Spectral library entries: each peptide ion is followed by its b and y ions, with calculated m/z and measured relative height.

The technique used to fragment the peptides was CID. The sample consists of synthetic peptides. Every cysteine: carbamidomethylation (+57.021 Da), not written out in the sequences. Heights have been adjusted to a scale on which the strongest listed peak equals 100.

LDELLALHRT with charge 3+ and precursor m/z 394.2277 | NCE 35
207.1164:2% "y3 2+"
229.1183:20% "b2"
263.6584:28% "y4 2+"
276.1666:2% "y2"
299.1770:7% "y5 2+"
355.7190:17% "y6 2+"
358.1609:4% "b3"
412.2610:15% "y7 2+"
413.2256:10% "y3"
453.2582:1% "b8 2+"
471.2449:2% "b4"
476.7823:100% "y8 2+"
526.3096:8% "y4"
531.3087:2% "b9 2+"
534.2958:82% "y9 2+"
597.3467:5% "y5"
655.3661:2% "b6"
710.4308:2% "y6"

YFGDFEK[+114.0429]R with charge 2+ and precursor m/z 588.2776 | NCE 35
175.1190:2% "y1"
311.1390:22% "b2"
347.1876:3% "y4 2+"
368.1605:6% "b3"
404.7010:2% "y5 2+"
417.2568:20% "y2"
433.2118:11% "y6 2+"
483.1874:16% "b4"
501.2218:2% "b7 2+"
506.7460:30% "y7 2+"
546.2994:25% "y3"
630.2559:7% "b5"
693.3679:23% "y4"
759.2985:8% "b6"
808.3948:10% "y5"
865.4163:100% "y6"
1001.4363:5% "b7"
1012.4847:3% "y7"

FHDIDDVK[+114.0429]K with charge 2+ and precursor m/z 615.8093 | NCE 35
257.1264:7% "b4 2+"
285.1346:60% "b2"
372.1534:1% "b6 2+"
389.2507:10% "y2"
400.1616:20% "b3"
488.3191:19% "y3"
513.2456:10% "b4"
542.7565:44% "b8 2+"
603.3461:15% "y4"
628.2725:9% "b5"
718.3730:23% "y5"
743.2995:15% "b6"
831.4570:26% "y6"
842.3679:9% "b7"
946.4840:100% "y7"
1084.5059:12% "b8"

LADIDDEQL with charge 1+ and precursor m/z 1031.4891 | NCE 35
300.1554:2% "b3"
413.2395:6% "b4"
528.2664:7% "b5"
619.2570:9% "y5"
643.2933:10% "b6"
732.3410:9% "y6"
772.3359:41% "b7"
847.3680:12% "y7"
900.3945:100% "b8"
918.4051:4% "y8"

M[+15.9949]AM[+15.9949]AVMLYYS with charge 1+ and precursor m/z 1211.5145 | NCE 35
437.1523:2% "b4"
536.2207:7% "b5"
667.2612:9% "b6"
676.3011:1% "y5"
780.3453:32% "b7"
943.4086:88% "b8"
993.4420:6% "y8"
1106.4719:100% "b9"

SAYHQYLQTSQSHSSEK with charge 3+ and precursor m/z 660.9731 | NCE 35
225.6134:2% "y4 2+"
276.1554:3% "y2"
294.1323:5% "b5 2+"
322.1397:3% "b3"
337.6588:5% "y6 2+"
363.1874:13% "y3"
375.6639:2% "b6 2+"
401.6881:3% "y7 2+"
432.2060:17% "b7 2+"
445.2041:20% "y8 2+"
450.2195:28% "y4"
459.1987:19% "b4"
496.2352:43% "b8 2+"
546.7591:17% "b9 2+"
559.7573:12% "y10 2+"
587.2573:49% "b5"
590.2751:5% "b10 2+"
616.2993:14% "y11 2+"
674.3104:56% "y6"
697.8204:37% "b12 2+"
750.3206:45% "b6"
761.8602:50% "y13 2+"
766.3499:24% "b13 2+"
802.3690:43% "y7"
809.8658:20% "b14 2+"
830.3897:100% "y14 2+"
853.3819:7% "b15 2+"
863.4046:51% "b7"
889.4010:57% "y8"
911.9214:43% "y15 2+"
917.9032:62% "b16 2+"
947.4399:2% "y16 2+"
990.4487:71% "y9"
991.4632:66% "b8"
1092.5109:9% "b9"
1118.5072:12% "y10"
1179.5430:3% "b10"
1231.5913:3% "y11"
1307.6014:2% "b11"
1394.6335:5% "b12"

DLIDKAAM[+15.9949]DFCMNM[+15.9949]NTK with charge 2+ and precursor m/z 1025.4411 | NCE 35
342.2024:3% "b3"
362.2034:3% "y3"
437.7206:2% "b8 2+"
457.2293:11% "b4"
495.2340:3% "b9 2+"
509.2388:6% "y4"
531.2143:3% "y8 2+"
568.7682:3% "b10 2+"
585.3243:16% "b5"
623.2817:25% "y5"
648.7836:5% "b11 2+"
656.3614:27% "b6"
714.3038:6% "b12 2+"
727.3985:27% "b7"
733.2826:16% "y12 2+"
754.3222:19% "y6"
771.3253:3% "b13 2+"
797.3300:61% "y13 2+"
844.8430:2% "b14 2+"
854.8435:31% "y14 2+"
874.4339:22% "b8"
901.8644:5% "b15 2+"
911.3856:9% "y15 2+"
914.3528:36% "y7"
952.3883:30% "b16 2+"
967.9276:78% "y16 2+"
989.4608:100% "b9"
1061.4213:62% "y8"
1136.5293:27% "b10"
1176.4482:23% "y9"
1296.5599:2% "b11"
1323.4836:20% "y10"
1394.5208:36% "y11"
1427.6003:14% "b12"
1465.5579:48% "y12"
1541.6433:11% "b13"
1688.6787:3% "b14"
1708.6798:3% "y14"
1802.7217:5% "b15"

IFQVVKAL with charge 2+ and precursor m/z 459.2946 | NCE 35
132.1019:4% "y1"
203.1390:33% "y2"
261.1598:45% "b2"
329.2183:28% "y6 2+"
331.2340:14% "y3"
389.2183:40% "b3"
393.7473:15% "b7 2+"
402.7525:15% "y7 2+"
430.3024:40% "y4"
488.2867:15% "b4"
529.3708:50% "y5"
587.3552:50% "b5"
657.4294:100% "y6"
715.4501:35% "b6"
786.4872:52% "b7"
804.4978:7% "y7"

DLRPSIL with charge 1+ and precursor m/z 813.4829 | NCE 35
385.2194:7% "b3"
429.2708:4% "y4"
569.3042:2% "b5"
585.3719:4% "y5"
682.3882:8% "b6"
698.4559:100% "y6"